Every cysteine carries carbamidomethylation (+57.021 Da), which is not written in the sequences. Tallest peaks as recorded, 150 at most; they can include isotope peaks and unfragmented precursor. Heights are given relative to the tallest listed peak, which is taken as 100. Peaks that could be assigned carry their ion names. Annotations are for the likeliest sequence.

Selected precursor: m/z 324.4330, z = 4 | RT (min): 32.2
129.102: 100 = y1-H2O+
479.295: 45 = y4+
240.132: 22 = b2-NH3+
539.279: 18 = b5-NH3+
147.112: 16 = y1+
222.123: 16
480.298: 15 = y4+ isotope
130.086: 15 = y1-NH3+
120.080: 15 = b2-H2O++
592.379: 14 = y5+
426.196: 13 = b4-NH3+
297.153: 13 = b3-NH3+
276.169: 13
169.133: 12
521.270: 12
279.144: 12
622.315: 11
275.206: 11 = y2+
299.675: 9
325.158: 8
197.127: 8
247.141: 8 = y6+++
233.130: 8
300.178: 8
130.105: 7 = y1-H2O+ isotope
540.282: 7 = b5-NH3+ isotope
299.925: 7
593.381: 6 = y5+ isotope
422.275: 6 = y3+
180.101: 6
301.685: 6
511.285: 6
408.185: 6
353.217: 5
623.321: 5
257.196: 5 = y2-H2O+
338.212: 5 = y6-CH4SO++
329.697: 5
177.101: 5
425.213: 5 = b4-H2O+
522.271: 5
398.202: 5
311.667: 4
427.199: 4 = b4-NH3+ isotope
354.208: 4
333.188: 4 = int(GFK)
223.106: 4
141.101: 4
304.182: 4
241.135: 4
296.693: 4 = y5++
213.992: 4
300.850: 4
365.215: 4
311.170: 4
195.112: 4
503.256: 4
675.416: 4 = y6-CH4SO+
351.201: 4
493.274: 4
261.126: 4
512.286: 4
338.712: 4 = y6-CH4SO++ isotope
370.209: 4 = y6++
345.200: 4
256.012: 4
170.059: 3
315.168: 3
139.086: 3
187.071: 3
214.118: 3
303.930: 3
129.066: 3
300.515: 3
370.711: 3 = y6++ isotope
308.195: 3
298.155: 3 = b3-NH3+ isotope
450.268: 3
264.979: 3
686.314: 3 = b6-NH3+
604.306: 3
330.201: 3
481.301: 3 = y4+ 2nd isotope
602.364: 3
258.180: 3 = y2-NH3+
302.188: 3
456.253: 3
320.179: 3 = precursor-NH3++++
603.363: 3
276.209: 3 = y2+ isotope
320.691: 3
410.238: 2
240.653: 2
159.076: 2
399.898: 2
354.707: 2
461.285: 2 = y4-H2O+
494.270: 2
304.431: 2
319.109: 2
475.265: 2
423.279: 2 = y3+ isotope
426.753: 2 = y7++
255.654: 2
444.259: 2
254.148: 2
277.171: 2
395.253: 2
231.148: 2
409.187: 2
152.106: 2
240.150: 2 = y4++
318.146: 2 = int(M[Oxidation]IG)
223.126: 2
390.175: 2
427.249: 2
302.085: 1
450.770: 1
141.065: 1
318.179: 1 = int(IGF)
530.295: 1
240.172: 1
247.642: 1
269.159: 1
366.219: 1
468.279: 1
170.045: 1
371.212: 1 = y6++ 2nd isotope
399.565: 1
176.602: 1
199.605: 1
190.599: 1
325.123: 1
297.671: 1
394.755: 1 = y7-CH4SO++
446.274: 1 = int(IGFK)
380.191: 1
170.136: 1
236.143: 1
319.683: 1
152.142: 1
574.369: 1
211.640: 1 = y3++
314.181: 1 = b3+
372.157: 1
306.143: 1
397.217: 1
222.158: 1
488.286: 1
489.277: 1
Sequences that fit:
  QKGELM[Oxidation]IGFKK | very high, 99%
PTMs: oxidation on M6
Chemical formula: C58H99N15O16S
Calculated monoisotopic mass: 1293.7115 Da
Backbone bonds with an ion: 8 of 10
Protein match: Testis-expressed protein 9 (TEX9, Q8N6V9)
Position in protein: 344-354
Organism: Homo sapiens
Precursor neutral mass: 1293.703 Da

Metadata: The sample comes from Homo sapiens. The proteins underwent trypsin digestion. Fragmentation: HCD.